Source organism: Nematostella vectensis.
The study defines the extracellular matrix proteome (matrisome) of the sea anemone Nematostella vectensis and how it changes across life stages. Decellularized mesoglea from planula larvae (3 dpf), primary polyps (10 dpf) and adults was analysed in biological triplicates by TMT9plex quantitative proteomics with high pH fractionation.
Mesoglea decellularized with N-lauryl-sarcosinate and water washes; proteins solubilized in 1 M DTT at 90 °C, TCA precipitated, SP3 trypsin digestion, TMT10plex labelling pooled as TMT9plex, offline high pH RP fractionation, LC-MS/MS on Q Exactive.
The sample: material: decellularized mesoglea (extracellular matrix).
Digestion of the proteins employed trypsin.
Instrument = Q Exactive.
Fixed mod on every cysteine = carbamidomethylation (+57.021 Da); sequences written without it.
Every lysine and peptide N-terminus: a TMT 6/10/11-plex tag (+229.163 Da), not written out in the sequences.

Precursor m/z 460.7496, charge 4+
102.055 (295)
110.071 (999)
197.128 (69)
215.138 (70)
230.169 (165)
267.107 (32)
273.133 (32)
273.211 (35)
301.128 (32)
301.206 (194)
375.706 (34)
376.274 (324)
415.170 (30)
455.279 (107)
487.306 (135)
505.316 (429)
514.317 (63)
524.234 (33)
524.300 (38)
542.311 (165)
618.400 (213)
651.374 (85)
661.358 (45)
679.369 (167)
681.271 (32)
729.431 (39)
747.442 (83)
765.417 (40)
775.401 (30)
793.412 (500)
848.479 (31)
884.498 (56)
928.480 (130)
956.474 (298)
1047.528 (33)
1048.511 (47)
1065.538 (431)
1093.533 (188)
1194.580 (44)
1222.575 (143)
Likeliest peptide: APGSHNYHELEK
Probability correct: 99%
Competing matches: none close
Mods: only the fixed ones
Theoretical neutral mass: 1838.9681 Da
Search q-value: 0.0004
Protein: Cysteine--tRNA ligase, cytoplasmic (NEMVEDRAFT_v1g159064, A7RID2)
Protein positions: 462-473
Observed mass: 1838.969 Da
Assignments: 102.06 [imm. E], 110.07 [imm. H], 230.17 [whole tag], 267.11 [internal HE], 273.13 [internal YH-28], 273.21 [a1], 301.13 [internal YH], 301.21 [b1], 376.27 [y1], 415.17 [internal HNY], 455.28 [b3], 487.31 [y2-18], 505.32 [y2], 514.32 [a4], 524.30 [b4-18], 542.31 [b4], 618.40 [y3], 651.37 [a5], 661.36 [b5-18], 679.37 [b5], 729.43 [y4-18], 747.44 [y4], 765.42 [a6], 775.40 [b6-18], 793.41 [b6], 884.50 [y5], 928.48 [a7], 956.47 [b7], 1065.54 [a8], 1093.53 [b8], 1194.58 [a9], 1222.58 [b9]